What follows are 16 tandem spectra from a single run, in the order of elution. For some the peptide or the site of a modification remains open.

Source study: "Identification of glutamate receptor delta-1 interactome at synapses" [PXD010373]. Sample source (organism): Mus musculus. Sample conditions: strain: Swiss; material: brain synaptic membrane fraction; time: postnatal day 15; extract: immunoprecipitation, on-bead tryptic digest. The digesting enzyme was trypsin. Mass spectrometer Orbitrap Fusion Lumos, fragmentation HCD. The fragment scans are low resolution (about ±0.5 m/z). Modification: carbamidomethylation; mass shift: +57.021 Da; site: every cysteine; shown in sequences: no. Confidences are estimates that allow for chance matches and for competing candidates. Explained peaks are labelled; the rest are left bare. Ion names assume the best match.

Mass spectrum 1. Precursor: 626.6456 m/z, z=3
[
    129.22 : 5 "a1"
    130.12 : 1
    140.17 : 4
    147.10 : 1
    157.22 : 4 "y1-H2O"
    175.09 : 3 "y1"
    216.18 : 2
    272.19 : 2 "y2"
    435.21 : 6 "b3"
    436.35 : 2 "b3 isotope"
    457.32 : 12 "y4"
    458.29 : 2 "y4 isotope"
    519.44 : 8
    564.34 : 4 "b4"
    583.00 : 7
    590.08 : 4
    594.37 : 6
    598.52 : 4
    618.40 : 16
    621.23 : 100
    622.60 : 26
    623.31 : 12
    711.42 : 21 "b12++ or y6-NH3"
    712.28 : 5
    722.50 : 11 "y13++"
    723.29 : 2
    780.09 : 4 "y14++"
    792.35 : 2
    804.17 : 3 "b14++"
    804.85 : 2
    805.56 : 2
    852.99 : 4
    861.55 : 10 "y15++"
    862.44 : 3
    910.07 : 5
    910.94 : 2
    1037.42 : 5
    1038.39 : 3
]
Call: RYDELQNSSGRDGKPR - 99%
Mods: none
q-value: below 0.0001
Observed mass: 1876.915 Da
Order not fixed by the main ion series: L5-D12, G13-K14

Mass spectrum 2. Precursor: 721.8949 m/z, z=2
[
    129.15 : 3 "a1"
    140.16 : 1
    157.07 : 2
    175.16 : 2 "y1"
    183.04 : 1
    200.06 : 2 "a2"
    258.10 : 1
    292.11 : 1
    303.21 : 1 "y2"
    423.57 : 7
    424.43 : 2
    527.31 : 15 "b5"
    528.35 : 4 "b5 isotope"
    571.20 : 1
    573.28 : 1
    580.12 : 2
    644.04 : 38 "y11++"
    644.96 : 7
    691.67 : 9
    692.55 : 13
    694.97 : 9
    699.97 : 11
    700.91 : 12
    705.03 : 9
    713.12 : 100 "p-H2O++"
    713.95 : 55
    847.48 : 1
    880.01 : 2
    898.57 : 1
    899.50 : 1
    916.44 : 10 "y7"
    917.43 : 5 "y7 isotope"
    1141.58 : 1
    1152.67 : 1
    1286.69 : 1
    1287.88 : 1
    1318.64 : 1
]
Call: RALADTENLRQR - 90%
Mods: none
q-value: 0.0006
Observed mass: 1441.775 Da
Order not fixed by the main ion series: A2-D5, T6-R10

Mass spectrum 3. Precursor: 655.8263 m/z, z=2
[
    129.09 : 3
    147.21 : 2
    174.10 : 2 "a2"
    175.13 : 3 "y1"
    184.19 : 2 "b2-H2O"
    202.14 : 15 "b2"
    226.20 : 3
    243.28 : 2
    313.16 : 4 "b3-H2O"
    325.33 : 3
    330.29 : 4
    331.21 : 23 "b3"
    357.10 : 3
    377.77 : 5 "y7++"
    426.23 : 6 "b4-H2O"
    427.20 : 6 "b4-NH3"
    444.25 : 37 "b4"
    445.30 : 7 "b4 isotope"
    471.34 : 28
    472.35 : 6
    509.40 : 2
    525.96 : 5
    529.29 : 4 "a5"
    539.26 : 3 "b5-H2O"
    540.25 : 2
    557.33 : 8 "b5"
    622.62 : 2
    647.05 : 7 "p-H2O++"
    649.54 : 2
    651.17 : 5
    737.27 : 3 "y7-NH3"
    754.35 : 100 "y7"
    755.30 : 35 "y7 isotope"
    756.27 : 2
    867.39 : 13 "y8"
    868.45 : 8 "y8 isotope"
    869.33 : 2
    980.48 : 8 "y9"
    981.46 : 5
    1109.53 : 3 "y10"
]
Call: NSELIPNGSSHR - 90%
Mods: none
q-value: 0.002
Observed mass: 1309.638 Da
Order not fixed by the main ion series: N1-S2, P6-H11

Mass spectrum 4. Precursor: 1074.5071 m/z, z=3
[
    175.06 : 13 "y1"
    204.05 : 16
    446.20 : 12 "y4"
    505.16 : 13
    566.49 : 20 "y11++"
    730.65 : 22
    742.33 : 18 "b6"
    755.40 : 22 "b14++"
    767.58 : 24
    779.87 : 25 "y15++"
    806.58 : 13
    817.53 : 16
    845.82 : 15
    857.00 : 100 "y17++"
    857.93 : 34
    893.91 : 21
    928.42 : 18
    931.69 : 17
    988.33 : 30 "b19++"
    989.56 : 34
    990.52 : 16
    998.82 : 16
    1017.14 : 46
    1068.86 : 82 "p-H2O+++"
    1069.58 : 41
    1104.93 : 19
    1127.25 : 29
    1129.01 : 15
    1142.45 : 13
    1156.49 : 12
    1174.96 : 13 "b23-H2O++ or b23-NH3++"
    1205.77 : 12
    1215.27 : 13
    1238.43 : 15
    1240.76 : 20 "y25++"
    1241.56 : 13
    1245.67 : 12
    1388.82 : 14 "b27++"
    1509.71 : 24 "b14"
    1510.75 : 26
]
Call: VTREQQPEAEVGGQPGPSQDSTSHASDTVAR - 90%
Mods: none
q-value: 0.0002
Observed mass: 3220.499 Da
Order not fixed by the main ion series: V1-Q6, P7-Q14, P15-G16, P17-Q19, S21-D27, T28-A30

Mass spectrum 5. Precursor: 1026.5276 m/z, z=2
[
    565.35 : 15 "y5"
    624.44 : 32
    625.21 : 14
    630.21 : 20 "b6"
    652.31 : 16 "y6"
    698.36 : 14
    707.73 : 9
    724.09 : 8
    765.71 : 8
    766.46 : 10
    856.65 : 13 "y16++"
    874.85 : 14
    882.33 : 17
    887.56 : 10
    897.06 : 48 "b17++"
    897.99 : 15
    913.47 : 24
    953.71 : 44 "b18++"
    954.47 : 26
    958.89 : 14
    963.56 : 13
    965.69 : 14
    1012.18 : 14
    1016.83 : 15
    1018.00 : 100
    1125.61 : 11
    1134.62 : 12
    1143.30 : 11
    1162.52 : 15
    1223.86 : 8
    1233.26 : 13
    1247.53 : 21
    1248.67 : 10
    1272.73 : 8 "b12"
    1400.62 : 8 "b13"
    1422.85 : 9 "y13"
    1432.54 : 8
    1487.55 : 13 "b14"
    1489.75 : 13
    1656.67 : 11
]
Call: SRPSSDLNNSTLQSPAHLK - 90%
Mods: none
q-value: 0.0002
Observed mass: 2051.041 Da
Order not fixed by the main ion series: S1-P3, S4-D6, L7-L12, P15-H17

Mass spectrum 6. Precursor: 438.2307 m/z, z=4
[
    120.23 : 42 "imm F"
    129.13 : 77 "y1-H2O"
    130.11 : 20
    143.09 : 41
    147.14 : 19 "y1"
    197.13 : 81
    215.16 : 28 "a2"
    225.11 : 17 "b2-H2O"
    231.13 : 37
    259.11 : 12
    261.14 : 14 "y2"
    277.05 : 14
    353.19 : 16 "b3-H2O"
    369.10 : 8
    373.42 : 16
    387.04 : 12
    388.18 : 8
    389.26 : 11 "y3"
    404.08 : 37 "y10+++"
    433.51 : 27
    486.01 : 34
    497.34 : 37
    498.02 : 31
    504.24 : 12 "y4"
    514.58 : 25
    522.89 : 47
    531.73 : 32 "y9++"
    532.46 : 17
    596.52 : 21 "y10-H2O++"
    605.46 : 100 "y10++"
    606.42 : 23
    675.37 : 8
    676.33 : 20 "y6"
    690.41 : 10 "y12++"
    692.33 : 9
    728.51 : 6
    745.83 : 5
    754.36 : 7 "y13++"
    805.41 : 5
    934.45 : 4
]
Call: EIQGLFEEKTADKNK - 99%
Mods: none
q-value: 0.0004
Observed mass: 1748.894 Da
Order not fixed by the main ion series: E1-I2, G4-L5, E7-K9, T10-A11

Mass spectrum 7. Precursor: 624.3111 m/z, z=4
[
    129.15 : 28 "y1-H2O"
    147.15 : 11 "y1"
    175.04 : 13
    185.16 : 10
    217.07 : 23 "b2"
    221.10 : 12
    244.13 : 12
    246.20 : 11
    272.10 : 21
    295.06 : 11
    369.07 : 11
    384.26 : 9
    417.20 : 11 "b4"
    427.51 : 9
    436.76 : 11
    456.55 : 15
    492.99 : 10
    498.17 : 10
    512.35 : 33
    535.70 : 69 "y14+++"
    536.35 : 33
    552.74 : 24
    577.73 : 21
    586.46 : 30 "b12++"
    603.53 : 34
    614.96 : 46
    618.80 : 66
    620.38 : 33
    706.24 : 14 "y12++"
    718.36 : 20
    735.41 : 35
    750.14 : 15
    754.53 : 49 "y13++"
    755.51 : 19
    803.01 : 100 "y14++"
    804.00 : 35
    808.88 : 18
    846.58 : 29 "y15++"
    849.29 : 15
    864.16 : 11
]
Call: TDVTPSTTSPPSYDSVTKPEKEK - 90%
Mods: none
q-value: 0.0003
Observed mass: 2493.215 Da
Order not fixed by the main ion series: T1-D2, V3-T4, P5-T8, Y13-E22

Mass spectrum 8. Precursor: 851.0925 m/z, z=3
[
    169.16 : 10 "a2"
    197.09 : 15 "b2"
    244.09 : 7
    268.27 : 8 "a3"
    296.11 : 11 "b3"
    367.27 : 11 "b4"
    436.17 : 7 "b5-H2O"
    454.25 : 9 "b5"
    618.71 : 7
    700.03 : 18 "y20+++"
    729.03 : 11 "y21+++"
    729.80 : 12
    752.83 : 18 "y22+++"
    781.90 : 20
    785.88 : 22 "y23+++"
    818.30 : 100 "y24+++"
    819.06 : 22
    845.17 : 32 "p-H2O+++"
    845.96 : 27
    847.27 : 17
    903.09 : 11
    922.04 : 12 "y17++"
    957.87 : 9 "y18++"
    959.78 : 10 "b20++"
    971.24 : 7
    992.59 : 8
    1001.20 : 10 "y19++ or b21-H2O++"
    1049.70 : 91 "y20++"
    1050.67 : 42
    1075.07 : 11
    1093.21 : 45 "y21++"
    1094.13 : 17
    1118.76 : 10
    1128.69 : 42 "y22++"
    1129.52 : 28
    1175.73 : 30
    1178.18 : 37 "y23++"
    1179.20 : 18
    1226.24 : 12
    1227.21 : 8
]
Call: VPVASPSAHNISSSSGAPDRTNFPR - 90%
Mods: none
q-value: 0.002
Observed mass: 2550.256 Da
Order not fixed by the main ion series: P6-S7, H9-R20, T21-R25

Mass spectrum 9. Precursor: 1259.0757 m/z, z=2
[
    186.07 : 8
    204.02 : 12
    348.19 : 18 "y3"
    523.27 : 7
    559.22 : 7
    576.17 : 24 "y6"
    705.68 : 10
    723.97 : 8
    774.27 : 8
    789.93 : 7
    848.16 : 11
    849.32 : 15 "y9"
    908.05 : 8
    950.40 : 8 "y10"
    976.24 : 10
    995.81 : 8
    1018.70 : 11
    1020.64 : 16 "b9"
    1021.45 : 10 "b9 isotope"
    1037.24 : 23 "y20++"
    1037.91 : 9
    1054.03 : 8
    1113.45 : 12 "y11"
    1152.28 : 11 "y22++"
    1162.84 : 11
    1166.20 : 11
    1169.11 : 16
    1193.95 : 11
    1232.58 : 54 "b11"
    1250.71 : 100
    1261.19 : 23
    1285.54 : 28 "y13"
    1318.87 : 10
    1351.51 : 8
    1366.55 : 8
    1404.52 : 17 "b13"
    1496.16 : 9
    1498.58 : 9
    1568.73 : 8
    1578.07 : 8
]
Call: TLTENYAARPDGDYTSSVNGGNSK - 90%
Mods: none
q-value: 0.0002
Observed mass: 2516.137 Da
Order not fixed by the main ion series: T1-L2, T3-E4, N5-R9, P10-D11, G12-D13, S16-V18, N19-G21, N22-K24

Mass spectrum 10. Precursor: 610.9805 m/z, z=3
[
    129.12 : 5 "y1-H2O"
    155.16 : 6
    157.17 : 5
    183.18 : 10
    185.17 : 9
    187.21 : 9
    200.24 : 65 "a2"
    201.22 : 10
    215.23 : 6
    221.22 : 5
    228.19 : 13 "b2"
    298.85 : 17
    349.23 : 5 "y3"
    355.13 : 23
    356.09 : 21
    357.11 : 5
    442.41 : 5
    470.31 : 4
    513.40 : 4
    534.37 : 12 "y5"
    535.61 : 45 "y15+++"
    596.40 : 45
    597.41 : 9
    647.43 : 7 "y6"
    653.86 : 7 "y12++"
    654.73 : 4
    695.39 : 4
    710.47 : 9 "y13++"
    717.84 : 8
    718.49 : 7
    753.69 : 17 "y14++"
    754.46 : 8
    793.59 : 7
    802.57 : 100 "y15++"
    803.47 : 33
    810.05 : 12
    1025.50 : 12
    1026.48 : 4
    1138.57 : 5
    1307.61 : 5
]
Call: NLPSLGDNEMLIGKSDK - 90%
Mods: none
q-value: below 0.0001
Observed mass: 1829.920 Da
Order not fixed by the main ion series: N1-L2, G6-L11, G13-K14, S15-K17

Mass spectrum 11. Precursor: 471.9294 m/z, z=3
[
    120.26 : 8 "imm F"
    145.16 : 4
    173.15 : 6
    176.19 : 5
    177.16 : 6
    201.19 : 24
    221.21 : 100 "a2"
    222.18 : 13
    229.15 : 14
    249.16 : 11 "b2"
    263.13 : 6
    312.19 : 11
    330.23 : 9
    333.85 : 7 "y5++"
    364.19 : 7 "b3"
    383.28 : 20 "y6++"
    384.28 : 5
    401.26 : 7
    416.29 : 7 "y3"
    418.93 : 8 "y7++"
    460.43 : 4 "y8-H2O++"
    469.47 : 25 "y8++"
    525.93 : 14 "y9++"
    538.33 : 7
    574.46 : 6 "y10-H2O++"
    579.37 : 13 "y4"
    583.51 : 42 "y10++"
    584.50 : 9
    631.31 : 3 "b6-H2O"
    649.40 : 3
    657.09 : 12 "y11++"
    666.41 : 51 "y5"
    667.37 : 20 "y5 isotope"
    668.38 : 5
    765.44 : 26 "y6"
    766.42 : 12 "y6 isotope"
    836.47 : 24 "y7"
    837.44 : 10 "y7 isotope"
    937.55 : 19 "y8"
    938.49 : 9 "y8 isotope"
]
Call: TFDLTAVSYLRK - 99%
Mods: none
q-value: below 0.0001
Observed mass: 1412.766 Da
Order not fixed by the main ion series: L10-K12

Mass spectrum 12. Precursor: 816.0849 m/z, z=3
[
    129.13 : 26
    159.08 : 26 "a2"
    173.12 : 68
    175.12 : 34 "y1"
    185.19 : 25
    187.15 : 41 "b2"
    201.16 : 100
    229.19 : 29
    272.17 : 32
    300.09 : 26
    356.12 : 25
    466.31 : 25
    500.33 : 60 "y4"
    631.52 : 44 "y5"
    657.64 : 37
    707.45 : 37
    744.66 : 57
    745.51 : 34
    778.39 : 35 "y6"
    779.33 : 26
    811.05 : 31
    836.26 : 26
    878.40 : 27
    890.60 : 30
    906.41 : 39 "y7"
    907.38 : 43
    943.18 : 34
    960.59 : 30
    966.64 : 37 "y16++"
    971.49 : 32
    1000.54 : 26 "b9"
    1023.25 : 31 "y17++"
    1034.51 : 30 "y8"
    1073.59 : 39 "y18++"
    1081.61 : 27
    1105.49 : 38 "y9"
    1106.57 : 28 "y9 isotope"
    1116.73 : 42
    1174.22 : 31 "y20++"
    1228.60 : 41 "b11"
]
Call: VSNTLESRLDLIAQQM(ox)MPEVR - 75%; else VSNTLESRLDLIAQQMM(ox)PEVR - 20%
Too few site-determining ions to place the modification firmly.
Observed mass: 2445.233 Da

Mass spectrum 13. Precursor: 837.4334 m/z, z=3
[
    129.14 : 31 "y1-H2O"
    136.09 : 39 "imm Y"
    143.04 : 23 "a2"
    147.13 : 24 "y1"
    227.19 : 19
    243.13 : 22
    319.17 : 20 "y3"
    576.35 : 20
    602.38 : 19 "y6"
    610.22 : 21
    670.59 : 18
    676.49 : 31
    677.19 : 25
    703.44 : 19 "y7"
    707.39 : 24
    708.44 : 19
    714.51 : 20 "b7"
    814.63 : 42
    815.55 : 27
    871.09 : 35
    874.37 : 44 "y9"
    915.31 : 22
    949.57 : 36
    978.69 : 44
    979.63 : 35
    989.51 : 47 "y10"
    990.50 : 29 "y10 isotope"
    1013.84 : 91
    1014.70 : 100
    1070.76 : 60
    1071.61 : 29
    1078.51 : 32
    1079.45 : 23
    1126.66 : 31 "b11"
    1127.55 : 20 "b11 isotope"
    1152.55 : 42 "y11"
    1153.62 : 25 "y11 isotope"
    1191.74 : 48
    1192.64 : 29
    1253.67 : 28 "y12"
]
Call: AVSTQNLELGLMTYDGNTGLLATK - 90%
Mods: none
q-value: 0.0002
Observed mass: 2509.278 Da
Order not fixed by the main ion series: A1-L7, E8-L11, G16-N17, G19-L21, A22-T23

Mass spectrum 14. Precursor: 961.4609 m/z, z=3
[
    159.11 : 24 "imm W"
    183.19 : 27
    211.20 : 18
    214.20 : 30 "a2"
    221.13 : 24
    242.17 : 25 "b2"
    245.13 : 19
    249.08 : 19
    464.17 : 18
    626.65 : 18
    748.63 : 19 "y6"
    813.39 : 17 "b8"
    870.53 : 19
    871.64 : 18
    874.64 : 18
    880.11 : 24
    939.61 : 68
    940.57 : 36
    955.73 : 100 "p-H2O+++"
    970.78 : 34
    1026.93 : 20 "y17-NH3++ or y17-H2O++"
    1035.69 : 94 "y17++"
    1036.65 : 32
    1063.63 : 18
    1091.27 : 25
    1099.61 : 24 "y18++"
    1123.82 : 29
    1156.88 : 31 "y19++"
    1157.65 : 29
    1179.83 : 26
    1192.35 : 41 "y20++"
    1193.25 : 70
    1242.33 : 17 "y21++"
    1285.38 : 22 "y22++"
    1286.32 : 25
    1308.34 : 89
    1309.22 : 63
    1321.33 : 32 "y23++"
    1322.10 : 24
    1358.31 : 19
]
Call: QLASVADQPFENGFEEMIQWTKEGK - 90%
Mods: none
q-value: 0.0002
Observed mass: 2881.361 Da
Order not fixed by the main ion series: Q1-L2, P9-Q19, W20-K25

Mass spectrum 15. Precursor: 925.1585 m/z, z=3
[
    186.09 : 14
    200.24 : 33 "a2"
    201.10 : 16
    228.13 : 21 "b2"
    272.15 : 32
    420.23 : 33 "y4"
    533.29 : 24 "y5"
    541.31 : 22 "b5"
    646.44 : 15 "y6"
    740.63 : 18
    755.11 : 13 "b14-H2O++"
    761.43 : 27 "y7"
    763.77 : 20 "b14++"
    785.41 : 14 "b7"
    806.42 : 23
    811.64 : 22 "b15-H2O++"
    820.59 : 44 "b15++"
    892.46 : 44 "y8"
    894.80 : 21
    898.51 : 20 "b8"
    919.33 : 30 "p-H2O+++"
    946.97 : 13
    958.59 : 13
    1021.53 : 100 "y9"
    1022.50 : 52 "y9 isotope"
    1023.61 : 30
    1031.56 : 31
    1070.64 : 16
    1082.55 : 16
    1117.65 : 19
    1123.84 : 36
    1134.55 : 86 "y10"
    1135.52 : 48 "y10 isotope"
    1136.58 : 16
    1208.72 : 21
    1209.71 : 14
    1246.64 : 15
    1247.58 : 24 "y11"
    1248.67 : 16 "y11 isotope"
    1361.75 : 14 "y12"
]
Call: NLGKQPFLGTLQDNLIEMDILSASR - 99%
Mods: none
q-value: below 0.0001
Observed mass: 2772.454 Da
Order not fixed by the main ion series: N1-L2, G3-Q5, P6-F7, G9-D13, S22-R25

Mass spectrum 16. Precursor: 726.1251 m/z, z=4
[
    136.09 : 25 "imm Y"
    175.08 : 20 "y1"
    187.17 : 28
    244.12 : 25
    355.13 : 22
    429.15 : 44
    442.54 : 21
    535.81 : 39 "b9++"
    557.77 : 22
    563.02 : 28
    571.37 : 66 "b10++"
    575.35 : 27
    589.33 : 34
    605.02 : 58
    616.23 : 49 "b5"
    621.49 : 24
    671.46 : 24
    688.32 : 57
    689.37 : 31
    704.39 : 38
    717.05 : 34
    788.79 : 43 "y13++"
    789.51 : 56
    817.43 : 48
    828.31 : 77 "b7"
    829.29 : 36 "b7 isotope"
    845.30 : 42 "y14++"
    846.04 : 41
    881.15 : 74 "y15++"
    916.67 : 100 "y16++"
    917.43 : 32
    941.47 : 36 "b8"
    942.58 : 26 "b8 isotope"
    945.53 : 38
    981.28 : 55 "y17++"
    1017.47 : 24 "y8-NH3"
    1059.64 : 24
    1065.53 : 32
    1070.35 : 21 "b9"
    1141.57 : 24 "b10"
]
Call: HSYLDPDLEAAINEVLSYKPVPFQR - 90%
Mods: none
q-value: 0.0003
Observed mass: 2900.471 Da
Order not fixed by the main ion series: H1-D5, P6-D7, N13-Q24